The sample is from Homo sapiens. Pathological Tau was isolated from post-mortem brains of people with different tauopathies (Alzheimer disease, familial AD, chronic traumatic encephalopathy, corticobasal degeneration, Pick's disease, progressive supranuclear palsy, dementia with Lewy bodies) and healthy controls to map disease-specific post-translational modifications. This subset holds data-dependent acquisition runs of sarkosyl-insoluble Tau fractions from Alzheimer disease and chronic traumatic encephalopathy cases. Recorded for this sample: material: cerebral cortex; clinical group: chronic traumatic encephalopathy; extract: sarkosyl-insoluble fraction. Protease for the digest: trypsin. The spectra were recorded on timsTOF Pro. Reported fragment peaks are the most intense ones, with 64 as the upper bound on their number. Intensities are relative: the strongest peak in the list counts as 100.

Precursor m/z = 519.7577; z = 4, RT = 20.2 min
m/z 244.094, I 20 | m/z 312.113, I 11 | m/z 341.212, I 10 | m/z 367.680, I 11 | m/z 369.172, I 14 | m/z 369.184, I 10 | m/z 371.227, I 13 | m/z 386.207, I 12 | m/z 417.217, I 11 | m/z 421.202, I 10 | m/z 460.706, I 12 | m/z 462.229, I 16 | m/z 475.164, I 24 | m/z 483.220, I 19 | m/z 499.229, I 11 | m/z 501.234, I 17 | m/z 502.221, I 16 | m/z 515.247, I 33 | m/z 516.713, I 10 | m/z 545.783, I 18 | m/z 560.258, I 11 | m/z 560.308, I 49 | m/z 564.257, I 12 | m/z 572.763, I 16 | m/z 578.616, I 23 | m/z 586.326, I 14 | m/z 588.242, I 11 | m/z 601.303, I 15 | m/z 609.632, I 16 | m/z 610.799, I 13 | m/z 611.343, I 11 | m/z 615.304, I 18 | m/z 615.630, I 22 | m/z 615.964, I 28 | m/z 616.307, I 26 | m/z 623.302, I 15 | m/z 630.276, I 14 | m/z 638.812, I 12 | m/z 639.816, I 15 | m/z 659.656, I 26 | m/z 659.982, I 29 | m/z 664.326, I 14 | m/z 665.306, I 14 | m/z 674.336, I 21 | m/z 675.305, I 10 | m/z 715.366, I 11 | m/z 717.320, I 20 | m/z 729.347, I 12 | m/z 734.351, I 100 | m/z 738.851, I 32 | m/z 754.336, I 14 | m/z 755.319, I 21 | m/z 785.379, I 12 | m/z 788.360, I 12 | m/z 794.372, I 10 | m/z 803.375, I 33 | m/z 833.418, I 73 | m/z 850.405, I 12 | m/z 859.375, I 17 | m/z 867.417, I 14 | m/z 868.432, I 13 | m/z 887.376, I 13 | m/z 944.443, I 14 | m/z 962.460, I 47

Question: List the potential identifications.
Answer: VDQKEEAGEKEVC[Propionamide]GDQIK (firm, 99%)

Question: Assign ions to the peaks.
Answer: 734.35 -> y6, 833.42 -> y7, 560.31 -> y5, 962.46 -> y8, 803.38 -> y14++, 515.25 -> p-H2O++++, 738.85 -> y13++, 659.66 -> y17+++, 475.16 -> internal-C[Propionamide]GDQ, 578.62 -> y15+++, 674.34 -> y12++, 717.32 -> y6-NH3, 244.09 -> internal-DQ, 545.78 -> y9++, 501.23 -> internal-DQKE, 601.30 -> y10-H2O++, 944.44 -> y8-H2O, 867.42 -> y15++, 371.23 -> y3-NH3, 729.35 -> b6, 638.81 -> y11++, 386.21 -> internal-QKE, 367.68 -> y6++, 417.22 -> y7++, 794.37 -> y14-H2O++

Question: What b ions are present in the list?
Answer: b6.

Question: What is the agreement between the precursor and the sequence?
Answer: With a calculated m/z of 519.7533, the error comes to +8.5 ppm.

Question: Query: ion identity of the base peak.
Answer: Ion: y6. m/z: 734.351. Corresponds to the last 6 residues (CGDQIK), charge 1+.